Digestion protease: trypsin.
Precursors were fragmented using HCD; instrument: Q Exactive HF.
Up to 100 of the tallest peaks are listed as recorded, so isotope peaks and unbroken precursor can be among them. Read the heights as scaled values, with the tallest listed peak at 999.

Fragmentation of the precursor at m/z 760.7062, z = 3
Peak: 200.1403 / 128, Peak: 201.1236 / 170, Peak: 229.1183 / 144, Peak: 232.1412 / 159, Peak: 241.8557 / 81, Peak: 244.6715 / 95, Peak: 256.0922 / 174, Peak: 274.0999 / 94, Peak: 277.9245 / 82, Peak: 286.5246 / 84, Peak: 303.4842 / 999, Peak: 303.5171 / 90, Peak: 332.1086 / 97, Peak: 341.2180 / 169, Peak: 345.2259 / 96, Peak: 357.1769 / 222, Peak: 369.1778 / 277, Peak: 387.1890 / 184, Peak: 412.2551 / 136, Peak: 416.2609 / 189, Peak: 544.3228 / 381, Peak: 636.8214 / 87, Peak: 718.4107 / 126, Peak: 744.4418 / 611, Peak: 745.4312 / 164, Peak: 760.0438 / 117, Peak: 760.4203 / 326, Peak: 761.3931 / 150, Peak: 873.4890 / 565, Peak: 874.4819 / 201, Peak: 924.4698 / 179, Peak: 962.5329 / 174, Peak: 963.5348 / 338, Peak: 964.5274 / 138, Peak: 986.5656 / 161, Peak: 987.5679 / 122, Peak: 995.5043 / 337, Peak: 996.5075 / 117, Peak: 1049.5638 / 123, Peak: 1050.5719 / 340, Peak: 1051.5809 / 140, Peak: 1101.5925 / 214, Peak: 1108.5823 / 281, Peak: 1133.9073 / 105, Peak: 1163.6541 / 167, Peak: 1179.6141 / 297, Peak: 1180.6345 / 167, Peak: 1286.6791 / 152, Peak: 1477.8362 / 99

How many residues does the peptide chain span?
21 residues long.

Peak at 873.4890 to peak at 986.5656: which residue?
The separation is 113.0766, consistent with leucine or isoleucine (L/I) at residue mass 113.0841.

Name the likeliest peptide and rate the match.
DASLISEDYGQDLESIQALGR
Certainty: near certain

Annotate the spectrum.
232.1412 y2, 345.2259 y3, 416.2609 y4, 544.3228 y5, 744.4418 y7, 873.4890 y8, 986.5656 y9, 1101.5925 y10, 1286.6791 y12, 387.1890 b4, 995.5043 y18-NH3++, 256.0922 b3-H2O, 369.1778 b4-H2O, 201.1236 SL internal, 229.1183 DL internal, 332.1086 SED internal, 357.1769 QDL internal, 987.5679 y9 13C

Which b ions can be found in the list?
b4.

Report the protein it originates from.
Karst, isoform E (kst, A8JNJ6), residues 3378 to 3398.